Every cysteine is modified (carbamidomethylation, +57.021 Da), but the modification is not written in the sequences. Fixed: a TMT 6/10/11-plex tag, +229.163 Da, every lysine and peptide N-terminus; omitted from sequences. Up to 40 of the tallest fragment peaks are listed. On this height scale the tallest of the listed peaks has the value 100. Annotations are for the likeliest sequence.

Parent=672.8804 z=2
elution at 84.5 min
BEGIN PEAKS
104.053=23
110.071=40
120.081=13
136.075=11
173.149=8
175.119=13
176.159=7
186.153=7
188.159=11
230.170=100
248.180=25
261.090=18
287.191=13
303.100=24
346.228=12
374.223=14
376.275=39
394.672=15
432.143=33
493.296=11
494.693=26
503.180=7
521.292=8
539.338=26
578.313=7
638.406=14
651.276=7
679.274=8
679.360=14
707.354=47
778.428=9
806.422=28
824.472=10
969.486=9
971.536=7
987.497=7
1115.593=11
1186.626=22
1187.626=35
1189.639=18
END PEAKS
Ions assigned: 376.275 (y1 +K), 539.338 (y2 +Y), 638.406 (y3 +V), 824.472 (y5 +GE), 971.536 (y6 +F), 287.191 (b1 +G), 374.223 (b2 +S), 521.292 (b3 +F), 578.313 (b4 +G), 707.354 (b5 +E), 806.422 (b6 +V), 969.486 (b7 +Y), 346.228 (a2), 493.296 (a3), 679.360 (a5), 778.428 (a6), 120.081 (imm(F)), 136.075 (imm(Y)), 230.170 (tag ion)
Ranking:
  GSFGEVYK [near certain, 99%]
PTMs: only the fixed ones | Chemical formula: C57[13C]8H99N11[15N]2O17 | Mass error: -2.1 ppm | Bonds covered: 7 of 7 | Organism: Mus musculus | Precursor neutral mass: 1343.746 Da | Order not fixed by the main ion series: none

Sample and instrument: Material from Mus musculus was analysed. Recorded for this sample: material: primary lung fibroblasts; tmt channels: control, hypoosmotic, hyperosmotic, low temperature, high temperature (duplicates) mixed in one run. The sample was digested using trypsin. Recorded with HCD fragmentation (instrument: Q Exactive).